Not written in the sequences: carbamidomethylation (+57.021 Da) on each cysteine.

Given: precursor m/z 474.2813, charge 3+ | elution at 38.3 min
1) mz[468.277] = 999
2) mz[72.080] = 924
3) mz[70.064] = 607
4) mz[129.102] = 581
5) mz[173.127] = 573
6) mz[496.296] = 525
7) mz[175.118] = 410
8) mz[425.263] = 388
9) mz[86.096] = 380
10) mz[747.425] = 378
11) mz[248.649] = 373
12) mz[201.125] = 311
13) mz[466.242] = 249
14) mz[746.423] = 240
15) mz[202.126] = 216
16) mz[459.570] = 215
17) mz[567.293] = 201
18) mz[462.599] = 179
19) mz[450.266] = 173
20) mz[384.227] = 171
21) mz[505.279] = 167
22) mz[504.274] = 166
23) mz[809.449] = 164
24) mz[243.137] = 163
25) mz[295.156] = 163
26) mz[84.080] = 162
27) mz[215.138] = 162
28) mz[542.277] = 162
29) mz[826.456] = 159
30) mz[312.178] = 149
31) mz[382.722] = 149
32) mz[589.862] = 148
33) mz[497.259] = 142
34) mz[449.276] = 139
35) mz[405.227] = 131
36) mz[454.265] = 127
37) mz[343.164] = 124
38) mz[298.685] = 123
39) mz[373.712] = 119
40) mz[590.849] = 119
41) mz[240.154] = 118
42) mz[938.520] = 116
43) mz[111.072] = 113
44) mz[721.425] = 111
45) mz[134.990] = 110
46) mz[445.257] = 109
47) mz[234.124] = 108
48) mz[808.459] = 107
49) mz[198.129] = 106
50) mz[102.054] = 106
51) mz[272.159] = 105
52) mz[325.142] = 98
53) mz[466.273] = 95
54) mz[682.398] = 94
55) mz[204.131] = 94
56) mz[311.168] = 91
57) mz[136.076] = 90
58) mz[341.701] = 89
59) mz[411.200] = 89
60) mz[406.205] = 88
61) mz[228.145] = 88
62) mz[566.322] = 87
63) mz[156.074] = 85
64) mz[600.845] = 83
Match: ELLKPSASVALHR
How sure: near certain, 99%
Alternatives: n/a
Elemental formula: C63H109N19O18
Monoisotopic mass: 1419.8198 Da
Matched intensity: 50%
Backbone bonds with an ion: 7 of 12
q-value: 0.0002
Protein: 26S protease regulatory subunit 6B-like protein (L484_018812, W9R6T4)
Residues: 124-136
Measured neutral mass: 1419.822 Da
Identified fragments:
70.06 P immonium
72.08 V immonium
84.08 K-NH3 immonium
86.10 L/I immonium
102.05 a1
175.12 y1
215.14 a2
243.14 b2
248.65 y4 2+
295.16 y2-NH3
312.18 y2
341.70 y6 2+
405.23 b8-NH3 2+
425.26 y3
454.27 b9-H2O 2+
468.28 p-H2O 3+
496.30 y4
589.86 y11 2+
682.40 y6
721.43 b7-H2O
808.46 b8-H2O
809.45 b8-NH3
826.46 b8

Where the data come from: Biological source: Morus alba. Experimental condition: material: suspension culture cells; extract: total protein, phenol extraction, tryptic digest. Digestion was done with trypsin. Tandem mass spectra were obtained on 6550 iFunnel Q-TOF LC/MS by means of CID fragmentation.